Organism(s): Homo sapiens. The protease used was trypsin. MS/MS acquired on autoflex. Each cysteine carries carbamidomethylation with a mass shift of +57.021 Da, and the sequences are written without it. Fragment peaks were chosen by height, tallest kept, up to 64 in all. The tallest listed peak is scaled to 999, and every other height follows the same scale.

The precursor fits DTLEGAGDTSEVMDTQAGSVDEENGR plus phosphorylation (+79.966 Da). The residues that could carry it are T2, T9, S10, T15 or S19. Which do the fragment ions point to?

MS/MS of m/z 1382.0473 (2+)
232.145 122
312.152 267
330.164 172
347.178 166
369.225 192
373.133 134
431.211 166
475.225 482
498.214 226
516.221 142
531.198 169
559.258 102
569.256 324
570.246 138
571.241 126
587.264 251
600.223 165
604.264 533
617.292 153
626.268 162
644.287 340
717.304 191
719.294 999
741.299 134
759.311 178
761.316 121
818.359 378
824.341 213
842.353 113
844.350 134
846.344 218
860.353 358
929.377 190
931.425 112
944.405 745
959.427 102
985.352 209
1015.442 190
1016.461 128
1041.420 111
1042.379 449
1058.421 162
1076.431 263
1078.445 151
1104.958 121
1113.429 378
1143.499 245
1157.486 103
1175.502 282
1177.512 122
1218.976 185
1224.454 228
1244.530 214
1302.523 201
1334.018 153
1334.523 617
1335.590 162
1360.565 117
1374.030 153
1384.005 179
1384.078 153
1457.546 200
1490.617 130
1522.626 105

The evidence from y8 at 985.352, y9 at 1042.379 and y10 at 1113.429 fits S19 and not T15. Ion(s) y9 at 1042.379, y10 at 1113.429 and b12 at 1175.502: match for S19, no match for S10. With the modification on S19 there is a fit to y9 at 1042.379, y10 at 1113.429 and b12 at 1175.502; with it on T9 there is not. Position of the modification: S19. Written out: DTLEGAGDTSEVMDTQAGS(ph)VDEENGR.

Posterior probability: 0.99
Identified fragments: 475.225 y4 | 604.264 y5 | 719.294 y6 | 818.359 y7 | 985.352 y8 | 1042.379 y9 | 1113.429 y10 | 1457.546 y13 | 330.164 b3 | 516.221 b5 | 587.264 b6 | 644.287 b7 | 759.311 b8 | 860.353 b9 | 1076.431 b11 | 1175.502 b12 | 1522.626 b15 | 944.405 y9-H3PO4 | 1015.442 y10-H3PO4 | 1143.499 y11-H3PO4 | 1224.454 y11-NH3 | 1244.530 y12-H3PO4 | 1490.617 y14-H3PO4 | 312.152 b3-H2O | 498.214 b5-H2O | 569.256 b6-H2O | 626.268 b7-H2O | 741.299 b8-H2O | 842.353 b9-H2O | 929.377 b10-H2O | 1058.421 b11-H2O | 1157.486 b12-H2O | 373.133 int. EEN